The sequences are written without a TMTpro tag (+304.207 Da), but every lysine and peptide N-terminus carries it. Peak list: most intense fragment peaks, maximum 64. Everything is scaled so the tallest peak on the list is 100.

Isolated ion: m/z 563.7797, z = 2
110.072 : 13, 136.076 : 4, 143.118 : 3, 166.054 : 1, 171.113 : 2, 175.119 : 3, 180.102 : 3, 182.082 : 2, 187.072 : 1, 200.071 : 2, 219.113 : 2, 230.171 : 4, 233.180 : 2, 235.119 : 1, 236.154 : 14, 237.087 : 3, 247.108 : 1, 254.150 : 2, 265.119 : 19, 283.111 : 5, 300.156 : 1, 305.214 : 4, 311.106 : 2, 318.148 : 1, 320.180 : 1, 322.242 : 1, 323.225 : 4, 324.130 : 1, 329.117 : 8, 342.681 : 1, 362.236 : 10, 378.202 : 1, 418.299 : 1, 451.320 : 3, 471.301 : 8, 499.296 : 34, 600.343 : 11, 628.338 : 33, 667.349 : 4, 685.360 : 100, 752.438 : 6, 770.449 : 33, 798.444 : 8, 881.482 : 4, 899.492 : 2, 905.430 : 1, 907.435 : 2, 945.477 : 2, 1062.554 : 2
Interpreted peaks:
- y1 +Y, 182.082
- y2 +M(+15.99), 329.117
- b1 +G, 362.236
- b2 +H, 499.296
- b3 +E, 628.338
- b4 +G, 685.360
- b5 +I, 798.444
- b6 +M(+15.99), 945.477
- y2-CH4SO, 265.119
- y2-H2O, 311.106
- y3-CH4SO, 378.202
- b4-H2O, 667.349
- b6-CH4SO, 881.482
- a2, 471.301
- a3, 600.343
- a5, 770.449
- int. GI-CO, 143.118
- int. GI, 171.113
- int. EG, 187.072
- int. EGI, 300.156
- int. GIM(+15.99), 318.148
- int. HEG, 324.130
- imm H, 110.072
- imm Y, 136.076
- whole tag, 305.214
Leading candidate: GHEGIM(+15.99)Y (99%)
Mods: oxidation on M6; Calculated mass: 1125.5449 Da; Error: -0.1 ppm; Share of listed intensity explained: 82%; Cleavages seen: 6 of 6; Source protein: Myomesin-1 (MYOM1, P52179); Residues: 665-671

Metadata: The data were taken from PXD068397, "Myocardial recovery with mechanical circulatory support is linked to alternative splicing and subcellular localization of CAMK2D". Material from Homo sapiens was analysed. Peptides were generated by digestion with trypsin. Data acquired on Q Exactive HF-X. Fragment m/z values are singly charged equivalents where a charge could be assigned, and as recorded otherwise.